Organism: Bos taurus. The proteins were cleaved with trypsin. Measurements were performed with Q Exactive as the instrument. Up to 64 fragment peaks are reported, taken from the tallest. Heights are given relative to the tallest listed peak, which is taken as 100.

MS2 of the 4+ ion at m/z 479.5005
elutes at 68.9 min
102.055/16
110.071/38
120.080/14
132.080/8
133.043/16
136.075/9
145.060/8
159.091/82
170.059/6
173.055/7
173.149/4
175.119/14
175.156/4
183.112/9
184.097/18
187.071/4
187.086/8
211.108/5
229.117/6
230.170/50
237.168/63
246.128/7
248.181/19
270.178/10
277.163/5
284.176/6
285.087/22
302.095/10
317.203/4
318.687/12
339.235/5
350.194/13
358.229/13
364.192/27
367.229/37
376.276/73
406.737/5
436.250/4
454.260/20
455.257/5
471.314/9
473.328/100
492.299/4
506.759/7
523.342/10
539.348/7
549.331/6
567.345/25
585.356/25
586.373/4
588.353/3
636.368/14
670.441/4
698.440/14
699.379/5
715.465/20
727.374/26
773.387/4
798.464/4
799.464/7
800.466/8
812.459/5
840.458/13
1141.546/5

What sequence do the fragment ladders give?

The neutral mass calculated from the precursor m/z 479.5005 and charge 4+ is 1913.973 Da.

Series: y; read from: C-terminus; start: water plus a proton (19.018):
y1 376.276: +357.258 = K(+229.16)
y2 473.328: +97.052 = P
y3 588.353: +115.025 = D
End of the y ladder to MH+: 1326.63 = a stretch that the mass alone does not identify

Starting from a proton (1.007), the b series reads from the N-terminus:
b1 367.229: +366.222 = H with the terminal +229.16
b2 454.260: +87.031 = S
b3 567.345: +113.085 = L/I
b4 727.374: +160.029 = C(+57.02)
b5 840.458: +113.084 = L/I
b? 1141.546: +301.088 = possibly D + W (order not shown)

Given the precursor mass, the b ion at 1141.546 and the y ion at 588.353 break bonds that are 186.09 apart: W

These singly charged ions give only part of the sequence: [+229.1629]-HSLC[+57.0215]L{301.088}WDPK[+229.1629]. I and L are not distinguished.

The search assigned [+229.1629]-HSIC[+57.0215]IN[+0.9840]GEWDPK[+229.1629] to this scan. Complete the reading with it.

- N[+0.9840]GE: calculated 301.091, observed 301.088
Whole peptide: calculated 1913.971 Da, measured 1913.973.

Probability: 95%
Annotation:
imm(E) 102.055
imm(H) 110.071
imm(C(cam)) 133.043
internal N[+0.9840]G-28 145.060
imm(W) 159.091
internal N[+0.9840]G 173.055
internal GE 187.071
internal IN[+0.9840] 229.117
cleaved tag 230.170
y2^2+ 237.168
b3^2+ 284.176
internal N[+0.9840]GE 302.095
a1 339.235
b4^2+ 364.192
b1 367.229
y1 376.276
b2-18 436.250
b2 454.260
y2 473.328
b7^2+ 506.759
a3 539.348
b3-18 549.331
b3 567.345
y3 588.353
a4 699.379
b4 727.374
a5 812.459
b5 840.458
b8 1141.546